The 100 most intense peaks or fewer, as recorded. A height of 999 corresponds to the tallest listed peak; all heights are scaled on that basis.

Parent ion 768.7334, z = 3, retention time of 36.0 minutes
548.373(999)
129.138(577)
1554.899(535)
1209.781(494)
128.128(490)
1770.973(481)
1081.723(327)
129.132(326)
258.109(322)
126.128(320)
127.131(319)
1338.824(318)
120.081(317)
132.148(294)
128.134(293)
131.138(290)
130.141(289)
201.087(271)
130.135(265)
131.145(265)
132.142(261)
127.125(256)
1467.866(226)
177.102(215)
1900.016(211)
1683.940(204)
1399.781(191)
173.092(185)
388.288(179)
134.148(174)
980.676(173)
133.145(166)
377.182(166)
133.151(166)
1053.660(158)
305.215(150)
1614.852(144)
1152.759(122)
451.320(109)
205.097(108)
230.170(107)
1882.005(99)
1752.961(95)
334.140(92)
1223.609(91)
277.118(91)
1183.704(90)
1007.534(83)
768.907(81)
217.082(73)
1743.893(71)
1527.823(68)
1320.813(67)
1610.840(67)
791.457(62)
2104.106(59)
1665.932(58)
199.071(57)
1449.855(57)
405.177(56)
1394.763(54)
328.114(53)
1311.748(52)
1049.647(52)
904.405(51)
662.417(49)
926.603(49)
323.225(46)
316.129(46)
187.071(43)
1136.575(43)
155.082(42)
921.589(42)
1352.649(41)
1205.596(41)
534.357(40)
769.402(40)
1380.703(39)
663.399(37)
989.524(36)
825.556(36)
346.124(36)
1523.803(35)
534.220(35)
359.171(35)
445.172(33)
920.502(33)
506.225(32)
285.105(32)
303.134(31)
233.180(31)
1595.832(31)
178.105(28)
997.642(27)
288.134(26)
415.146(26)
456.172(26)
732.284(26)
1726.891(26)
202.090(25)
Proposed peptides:
* AEGFESESEEGATK[+304.2071]PK[+304.2071] (near certain, 99%)
Modified residues: a TMTpro tag on K14 and a TMTpro tag on K16; Chemical formula: C87[13C]14H160N20[15N]4O36; Theoretical neutral mass: 2303.1778 Da; Precursor error: +0.2 ppm; Matched intensity: 83%; Bond coverage: 14 of 15; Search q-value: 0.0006; Observed mass: 2303.178 Da
Ion assignments: 451.32 is y1 | 548.37 is y2 | 980.68 is y3 | 1081.72 is y4 | 1152.76 is y5 | 1209.78 is y6 | 1338.82 is y7 | 1467.87 is y8 | 1554.90 is y9 | 1683.94 is y10 | 1770.97 is y11 | 1900.02 is y12 | 2104.11 is y14 | 201.09 is b2 | 258.11 is b3 | 405.18 is b4 | 534.22 is b5 | 1320.81 is y7-H2O | 1449.86 is y8-H2O | 1665.93 is y10-H2O | 1752.96 is y11-H2O | 1882.01 is y12-H2O | 732.28 is b7-H2O | 173.09 is a2 | 377.18 is a4 | 506.23 is a5 | 177.10 is internal GF-CO | 187.07 is internal EG | 199.07 is internal ES-H2O | 205.10 is internal GF | 217.08 is internal ES | 277.12 is internal FE | 316.13 is internal EGF-H2O | 328.11 is internal ESE-H2O | 334.14 is internal EGF | 346.12 is internal ESE | 534.36 is internal TK[+304.2071] | 662.42 is internal GATK[+304.2071] | 120.08 is immonium F | 305.22 is cleaved tag | 126.13 is reporter ion | 127.13 is reporter ion | 127.13 is reporter ion | 128.13 is reporter ion | 128.13 is reporter ion | 129.13 is reporter ion | 129.14 is reporter ion | 130.14 is reporter ion | 130.14 is reporter ion | 131.14 is reporter ion | 131.15 is reporter ion | 132.14 is reporter ion | 132.15 is reporter ion | 133.15 is reporter ion | 133.15 is reporter ion | 134.15 is reporter ion | 178.11 is internal GF-CO 13C | 202.09 is b2 13C

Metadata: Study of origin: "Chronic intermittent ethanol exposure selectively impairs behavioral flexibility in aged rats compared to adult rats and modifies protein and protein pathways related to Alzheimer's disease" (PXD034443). In terms of species, the sample is from Rattus norvegicus. Sample conditions: material: hippocampus; time: young adult (8 weeks old at start); tmt mix: ethanol gavage and water gavage rats; fraction: 13. Digestion was done with trypsin. Spectra from Q Exactive HF.